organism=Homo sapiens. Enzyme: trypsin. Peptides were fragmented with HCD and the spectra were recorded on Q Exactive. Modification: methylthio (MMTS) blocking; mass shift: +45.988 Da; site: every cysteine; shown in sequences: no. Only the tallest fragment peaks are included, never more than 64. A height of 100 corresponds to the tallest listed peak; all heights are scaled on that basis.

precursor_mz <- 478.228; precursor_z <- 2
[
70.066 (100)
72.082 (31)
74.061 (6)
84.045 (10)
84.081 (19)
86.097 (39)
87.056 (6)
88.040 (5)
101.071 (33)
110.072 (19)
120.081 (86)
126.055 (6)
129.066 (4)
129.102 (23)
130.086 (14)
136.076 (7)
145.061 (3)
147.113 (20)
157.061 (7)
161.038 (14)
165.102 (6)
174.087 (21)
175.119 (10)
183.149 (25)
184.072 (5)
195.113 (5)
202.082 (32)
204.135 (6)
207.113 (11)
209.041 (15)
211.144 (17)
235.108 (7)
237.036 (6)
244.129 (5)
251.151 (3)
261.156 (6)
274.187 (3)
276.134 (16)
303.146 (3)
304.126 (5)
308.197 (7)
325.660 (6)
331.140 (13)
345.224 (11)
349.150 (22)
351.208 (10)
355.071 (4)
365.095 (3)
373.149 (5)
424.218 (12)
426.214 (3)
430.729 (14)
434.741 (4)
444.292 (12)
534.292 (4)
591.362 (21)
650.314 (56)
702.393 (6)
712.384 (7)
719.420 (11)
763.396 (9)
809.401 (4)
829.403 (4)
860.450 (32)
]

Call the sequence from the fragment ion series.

The uncharged mass of the precursor at m/z 478.228 (2+) is 954.441 Da.

y fragments, read from the C-terminus, starting with one water and one proton (19.018):
y1 175.119: +156.101 = R
y2 274.187: +99.068 = V
y3 345.224: +71.037 = A
y4 444.292: +99.068 = V
y5 591.362: +147.070 = F
y6 719.420: +128.058 = Q
Final y -> MH+: 236.03 = maybe C(+45.99) + S; order not shown

b series, read from the N-terminus, starting from a proton (1.007):
b2 237.036: +236.029 = maybe C(+45.99) + S; order not shown
b3 365.095: +128.059 = Q

So far the sequence reads {236.029}QFVAVR, with masses in place of the unread parts.

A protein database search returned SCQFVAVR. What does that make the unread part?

Gap 236.029 -> SC(+45.99) (236.029)
Calculated mass 954.442 Da; observed 954.441 Da.

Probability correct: 0.99
Identified fragments:
| m/z | ion |
|---|---|
| 72.082 | immonium V |
| 84.045 | immonium Q-NH3 |
| 101.071 | immonium Q |
| 120.081 | immonium F |
| 175.119 | y1 |
| 209.041 | a2 |
| 237.036 | b2 |
| 274.187 | y2 |
| 345.224 | y3 |
| 365.095 | b3 |
| 444.292 | y4 |
| 591.362 | y5 |
| 702.393 | y6-NH3 |
| 719.420 | y6 |